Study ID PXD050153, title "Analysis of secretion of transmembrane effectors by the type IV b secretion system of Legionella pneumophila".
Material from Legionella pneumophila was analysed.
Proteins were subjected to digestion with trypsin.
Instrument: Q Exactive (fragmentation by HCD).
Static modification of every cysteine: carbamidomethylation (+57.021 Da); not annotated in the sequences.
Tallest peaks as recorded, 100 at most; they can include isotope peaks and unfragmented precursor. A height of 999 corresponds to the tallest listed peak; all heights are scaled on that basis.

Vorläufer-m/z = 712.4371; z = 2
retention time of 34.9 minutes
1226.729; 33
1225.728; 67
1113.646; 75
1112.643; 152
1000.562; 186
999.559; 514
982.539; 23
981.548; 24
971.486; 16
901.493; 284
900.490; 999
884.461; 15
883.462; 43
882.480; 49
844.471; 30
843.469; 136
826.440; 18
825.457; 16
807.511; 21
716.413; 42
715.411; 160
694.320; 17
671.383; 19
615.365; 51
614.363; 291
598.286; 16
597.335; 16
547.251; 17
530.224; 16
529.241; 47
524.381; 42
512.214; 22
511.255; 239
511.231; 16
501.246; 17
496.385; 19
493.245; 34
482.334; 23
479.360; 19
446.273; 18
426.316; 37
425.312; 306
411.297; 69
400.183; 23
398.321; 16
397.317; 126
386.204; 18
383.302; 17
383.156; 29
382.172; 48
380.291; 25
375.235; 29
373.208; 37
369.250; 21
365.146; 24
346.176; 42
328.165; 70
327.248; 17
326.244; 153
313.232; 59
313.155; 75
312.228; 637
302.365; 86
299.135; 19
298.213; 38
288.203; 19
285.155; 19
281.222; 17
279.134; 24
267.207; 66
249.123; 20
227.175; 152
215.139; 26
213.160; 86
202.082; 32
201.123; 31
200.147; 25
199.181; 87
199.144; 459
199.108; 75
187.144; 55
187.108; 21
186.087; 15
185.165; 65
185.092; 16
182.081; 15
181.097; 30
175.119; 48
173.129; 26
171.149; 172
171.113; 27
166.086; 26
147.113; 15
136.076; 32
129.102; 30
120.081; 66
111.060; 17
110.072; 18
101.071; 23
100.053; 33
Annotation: 175.119: y1, 288.203: y2, 375.235: y3, 446.273: y4, 614.363: y6, 715.411: y7, 843.469: y8, 900.490: y9, 999.559: y10, 1112.643: y11, 1225.728: y12, 199.144: b2, 312.228: b3, 425.312: b4, 524.381: b5, 597.335: y6-NH3, 825.457: y8-H2O, 826.440: y8-NH3, 882.480: y9-H2O, 883.462: y9-NH3, 981.548: y10-H2O, 982.539: y10-NH3, 171.149: a2, 397.317: a4, 496.385: a5, 171.113: internal-TP-CO, 173.129: internal-SL-CO, 181.097: internal-TP-H2O, 185.165: internal-VL-CO, 186.087: internal-GQ, 199.108: internal-TP, 199.181: internal-LL-CO, 201.123: internal-SL, 213.160: internal-VL, 227.175: internal-LL, 285.155: internal-VGQ, 326.244: internal-VLL, 386.204: internal-VGQT, 101.071: imm(Q), 200.147: b2 iso1, 313.232: b3 iso1, 327.248: internal-VLL iso1, 398.321: a4 iso1, 426.316: b4 iso1, 615.365: y6 iso1, 716.413: y7 iso1, 844.471: y8 iso1, 884.461: y9-NH3 iso1, 901.493: y9 iso1, 1000.562: y10 iso1, 1113.646: y11 iso1, 1226.729: y12 iso1
Candidates, best first:
- VVLLVGQTPAASLR | 99%
Calculated monoisotopic mass: 1422.8558 Da; Precursor neutral mass: 1422.860 Da